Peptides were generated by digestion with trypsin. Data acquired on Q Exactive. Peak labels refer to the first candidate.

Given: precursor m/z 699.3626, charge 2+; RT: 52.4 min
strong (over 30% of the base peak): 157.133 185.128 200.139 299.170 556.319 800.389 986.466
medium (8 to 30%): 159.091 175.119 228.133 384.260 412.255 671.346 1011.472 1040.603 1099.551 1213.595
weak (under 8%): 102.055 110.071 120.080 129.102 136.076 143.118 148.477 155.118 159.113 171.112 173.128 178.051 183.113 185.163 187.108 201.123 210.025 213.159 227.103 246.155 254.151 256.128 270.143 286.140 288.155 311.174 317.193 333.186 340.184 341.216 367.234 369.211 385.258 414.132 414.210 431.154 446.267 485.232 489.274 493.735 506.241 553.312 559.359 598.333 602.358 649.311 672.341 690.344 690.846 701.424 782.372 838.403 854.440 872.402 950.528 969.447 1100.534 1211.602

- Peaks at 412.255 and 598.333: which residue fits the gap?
  The observed gap, 186.078, agrees with the residue mass of tryptophan (W), 186.079.

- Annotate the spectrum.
  175.12: y1 +R
246.16: y2 +A
317.19: y3 +A
556.32: y6 +PAA
671.35: y7 +D
800.39: y8 +E
986.47: y9 +W
493.74: y9++
1099.55: y10 +I
1213.60: y11 +N
185.13: b2 +AI
299.17: b3 +N
412.26: b4 +I
598.33: b5 +W
782.37: y8-H2O
969.45: y9-NH3
157.13: a2
384.26: a4
690.85: precursor-NH3++
200.14: int IN-CO
228.13: int IN
311.17: int PAAA
341.22: int INI
414.21: int NIW
431.15: int WED
102.06: imm(E)
159.09: imm(W)

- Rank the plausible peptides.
  AINIWEDPAAAAR (confidence 99%)
Probably co-isolated: VADAPELVIGSGIR, 2+, precursor 698.89. Ions: b2 171.11, b3 286.14, y5 489.27, y6 602.36, y7 701.42, y10 1040.60